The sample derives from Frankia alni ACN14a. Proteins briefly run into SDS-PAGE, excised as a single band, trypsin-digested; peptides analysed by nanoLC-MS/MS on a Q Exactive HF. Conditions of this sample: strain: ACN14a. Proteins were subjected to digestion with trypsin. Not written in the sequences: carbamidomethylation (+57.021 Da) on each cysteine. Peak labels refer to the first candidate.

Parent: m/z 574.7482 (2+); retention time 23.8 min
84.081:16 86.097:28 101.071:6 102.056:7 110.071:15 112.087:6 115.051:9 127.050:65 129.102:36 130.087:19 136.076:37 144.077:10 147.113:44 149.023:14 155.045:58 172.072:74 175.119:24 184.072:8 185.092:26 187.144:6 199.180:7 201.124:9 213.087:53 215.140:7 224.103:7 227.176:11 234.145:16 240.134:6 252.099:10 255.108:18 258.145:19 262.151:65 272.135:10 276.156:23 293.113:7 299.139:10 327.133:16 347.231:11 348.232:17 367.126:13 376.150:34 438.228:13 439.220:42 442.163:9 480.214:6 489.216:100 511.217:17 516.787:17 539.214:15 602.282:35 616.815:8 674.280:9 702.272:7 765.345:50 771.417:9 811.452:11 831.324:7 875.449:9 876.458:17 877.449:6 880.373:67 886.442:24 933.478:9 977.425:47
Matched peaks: immonium K-NH3 = 84.081, immonium E = 102.056, y1-H2O = 129.102, y1-NH3 = 130.087, immonium Y = 136.076, a2 = 144.077, y1 = 147.113, b2-NH3 = 155.045, b2 = 172.072, internal PD-CO = 185.092, internal PD = 213.087, b3-NH3 = 252.099, y2-H2O = 258.145, y2 = 276.156, internal YE = 293.113, internal YY-CO = 299.139, internal YY = 327.133, b4-NH3 = 367.126, internal PDY = 376.150, y3 = 439.220, internal DYY = 442.163, y7-H2O^2+ = 480.214, y7^2+ = 489.216, internal PDYY = 539.214, y4 = 602.282, y5 = 765.345, internal PDYYYE = 831.324, y6 = 880.373, y7 = 977.425
Ranked matches:
1. GNPDYYYEK [firm, 99%]
Modified residues: none
Monoisotopic mass: 1147.4822 Da
Precursor mass error: -0.3 ppm
Bond coverage: 7 of 8
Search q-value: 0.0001
Protein's organism: Frankia alni
Order not shown by the fragments: G1-N2